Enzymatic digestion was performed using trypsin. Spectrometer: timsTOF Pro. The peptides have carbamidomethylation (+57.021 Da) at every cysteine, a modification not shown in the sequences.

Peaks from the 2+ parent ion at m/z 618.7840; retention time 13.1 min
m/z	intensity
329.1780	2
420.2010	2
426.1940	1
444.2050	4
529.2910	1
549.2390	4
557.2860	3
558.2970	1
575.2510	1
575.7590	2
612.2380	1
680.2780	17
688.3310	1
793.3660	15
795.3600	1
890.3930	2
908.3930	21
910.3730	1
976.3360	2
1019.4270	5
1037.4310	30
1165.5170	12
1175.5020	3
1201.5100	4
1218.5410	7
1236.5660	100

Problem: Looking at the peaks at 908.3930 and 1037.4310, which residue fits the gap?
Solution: That is a gap of 129.0380, so it matches glutamate (E) (residue mass 129.0426).

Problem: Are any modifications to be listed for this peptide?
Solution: No reportable modification.

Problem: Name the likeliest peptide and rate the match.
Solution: AKEDIMENMR
Posterior probability: 99%

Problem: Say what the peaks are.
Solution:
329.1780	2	b3
420.2010	2	y3
426.1940	1	b4-H2O
444.2050	4	b4
529.2910	1	a5
549.2390	4	y4
557.2860	3	b5
558.2970	1	?
575.2510	1	?
575.7590	2	?
612.2380	1	?
680.2780	17	y5
688.3310	1	b6
793.3660	15	y6
795.3600	1	?
890.3930	2	y7-H2O
908.3930	21	y7
910.3730	1	?
976.3360	2	?
1019.4270	5	y8-H2O
1037.4310	30	y8
1165.5170	12	y9
1175.5020	3	?
1201.5100	4	?
1218.5410	7	?
1236.5660	100	precursor